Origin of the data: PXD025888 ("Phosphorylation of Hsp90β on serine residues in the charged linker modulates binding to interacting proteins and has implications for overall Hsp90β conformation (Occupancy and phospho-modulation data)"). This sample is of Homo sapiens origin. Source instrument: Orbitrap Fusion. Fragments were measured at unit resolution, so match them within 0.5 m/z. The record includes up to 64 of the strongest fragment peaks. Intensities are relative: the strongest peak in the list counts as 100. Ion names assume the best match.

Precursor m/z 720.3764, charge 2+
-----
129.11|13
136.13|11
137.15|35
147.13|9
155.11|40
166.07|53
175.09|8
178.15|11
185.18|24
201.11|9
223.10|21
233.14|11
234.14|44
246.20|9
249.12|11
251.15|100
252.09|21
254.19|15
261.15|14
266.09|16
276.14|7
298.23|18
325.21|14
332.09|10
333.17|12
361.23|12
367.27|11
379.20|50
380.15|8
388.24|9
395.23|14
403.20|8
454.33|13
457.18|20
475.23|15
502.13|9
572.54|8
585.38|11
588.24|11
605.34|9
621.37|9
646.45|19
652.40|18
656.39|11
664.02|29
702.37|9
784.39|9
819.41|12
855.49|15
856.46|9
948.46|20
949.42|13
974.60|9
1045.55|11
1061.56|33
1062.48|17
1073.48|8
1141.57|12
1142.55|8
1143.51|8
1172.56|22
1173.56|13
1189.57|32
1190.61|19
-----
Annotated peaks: y1 +K[Label:13C(6)15N(2)] = 155.11, y2 +V = 254.19, y3 +A = 325.21, y4 +E = 454.33, y5 +M = 585.38, y6 +A = 656.39, y7 +Y = 819.41, y8 +E = 948.46, y9 +I = 1061.56, y10 +Q = 1189.57, y11++ +H = 664.02, b2 +IH = 251.15, b3 +Q = 379.20, b5 +IE = 621.37, b6 +Y = 784.39, b7 +A = 855.49, y1-H2O = 137.15, y10-NH3 = 1172.56, b2-H2O = 233.14, b3-H2O = 361.23, b4-NH3 = 475.23, a2 = 223.10, imm Y = 136.13, b3 isotope = 380.15, b7 isotope = 856.46, y8 isotope = 949.42, y9 isotope = 1062.48, y10-NH3 isotope = 1173.56, y10 isotope = 1190.61
Best match: IHQIEYAMEAVK[Label:13C(6)15N(2)], 0.99
Cleavages seen: 11 of 11
Source protein: Proteasome subunit alpha type-1 (PSMA1, P25786)
Protein positions: 19-30
Observed mass: 1438.738 Da